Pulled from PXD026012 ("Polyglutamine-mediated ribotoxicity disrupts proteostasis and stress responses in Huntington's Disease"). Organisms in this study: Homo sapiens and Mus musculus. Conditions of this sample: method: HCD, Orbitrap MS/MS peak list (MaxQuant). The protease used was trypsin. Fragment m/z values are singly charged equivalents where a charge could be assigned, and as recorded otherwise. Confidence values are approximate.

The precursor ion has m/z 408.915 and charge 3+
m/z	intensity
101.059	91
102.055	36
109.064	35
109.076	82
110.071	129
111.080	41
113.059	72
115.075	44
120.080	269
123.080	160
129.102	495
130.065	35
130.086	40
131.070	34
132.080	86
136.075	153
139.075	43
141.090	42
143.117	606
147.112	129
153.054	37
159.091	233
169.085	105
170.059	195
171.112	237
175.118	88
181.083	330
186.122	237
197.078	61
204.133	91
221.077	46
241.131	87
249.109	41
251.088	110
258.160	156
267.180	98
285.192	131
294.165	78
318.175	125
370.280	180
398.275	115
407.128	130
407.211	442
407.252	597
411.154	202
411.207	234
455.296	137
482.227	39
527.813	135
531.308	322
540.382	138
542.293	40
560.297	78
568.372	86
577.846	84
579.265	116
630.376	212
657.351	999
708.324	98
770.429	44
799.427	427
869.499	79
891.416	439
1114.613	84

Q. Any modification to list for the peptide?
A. No, nothing to report.

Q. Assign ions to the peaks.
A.
147.11: y1 +K
204.13: y2 +G
318.18: y3 +N
560.30: y5 +EL
657.35: y6 +P
770.43: y7 +I
869.50: y8 +V
527.81: y10²⁺ +GK
171.11: b2 +AV
455.30: b5 +GKV
568.37: b6 +I
129.10: y1-H2O
130.09: y1-NH3
186.12: y2-H2O
542.29: y5-H2O
531.31: b11-NH3²⁺
143.12: a2
540.38: a6
285.19: internal-VGK
398.28: internal-GKVI
102.06: imm. E

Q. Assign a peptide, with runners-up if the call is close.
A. AVGKVIPELNGK 99%

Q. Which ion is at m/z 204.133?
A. At m/z 204.133 the ion is y2, which denotes the last 2 residues (GK), charge 1+.